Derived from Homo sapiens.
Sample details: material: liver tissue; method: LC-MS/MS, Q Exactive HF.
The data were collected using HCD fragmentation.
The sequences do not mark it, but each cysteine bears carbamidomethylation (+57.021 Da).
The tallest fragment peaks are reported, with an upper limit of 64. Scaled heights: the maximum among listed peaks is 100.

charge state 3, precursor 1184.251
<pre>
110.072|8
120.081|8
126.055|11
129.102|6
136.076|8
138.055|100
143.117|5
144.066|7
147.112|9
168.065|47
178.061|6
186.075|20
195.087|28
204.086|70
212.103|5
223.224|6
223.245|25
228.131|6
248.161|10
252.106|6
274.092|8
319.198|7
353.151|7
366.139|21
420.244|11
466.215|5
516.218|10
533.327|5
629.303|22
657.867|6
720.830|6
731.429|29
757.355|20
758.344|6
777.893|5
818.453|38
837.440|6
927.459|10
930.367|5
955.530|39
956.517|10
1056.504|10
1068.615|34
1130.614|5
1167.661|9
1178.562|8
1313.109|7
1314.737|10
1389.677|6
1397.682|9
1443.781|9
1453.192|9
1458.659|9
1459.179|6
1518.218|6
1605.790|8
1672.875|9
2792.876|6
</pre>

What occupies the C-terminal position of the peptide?
Lysine, symbol K.

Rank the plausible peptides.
{"GHGTYLQGLETEATYDAATQEFVIHSPTLTATK": "99%"}

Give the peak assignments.
147.112 [y1], 248.161 [y2], 319.198 [y3], 420.244 [y4], 533.327 [y5], 731.429 [y7], 818.453 [y8], 955.530 [y9], 1068.615 [y10], 1167.661 [y11], 1314.737 [y12], 657.867 [y12++], 1443.781 [y13], 1672.875 [y15], 1397.682 [y26++], 195.087 [b2], 252.106 [b3], 353.151 [b4], 516.218 [b5], 629.303 [b6], 757.355 [b7], 927.459 [b9], 1056.504 [b10], 1458.659 [b14], 1459.179 [b27++], 129.102 [y1-H2O], 1453.192 [y27-NH3++], 720.830 [b14-H2O++], 1178.562 [precursor-NH3+++], 110.072 [immonium H], 120.081 [immonium F], 136.076 [immonium Y]

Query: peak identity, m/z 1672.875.
It is y15 at m/z 1672.875: the last 15 residues (TQEFVIHSPTLTATK), charge 1+.

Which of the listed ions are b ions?
b2, b3, b4, b5, b6, b7, b9, b10, b14 and b27.

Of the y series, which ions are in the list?
y1, y2, y3, y4, y5, y7, y8, y9, y10, y11, y12, y13, y15 and y26.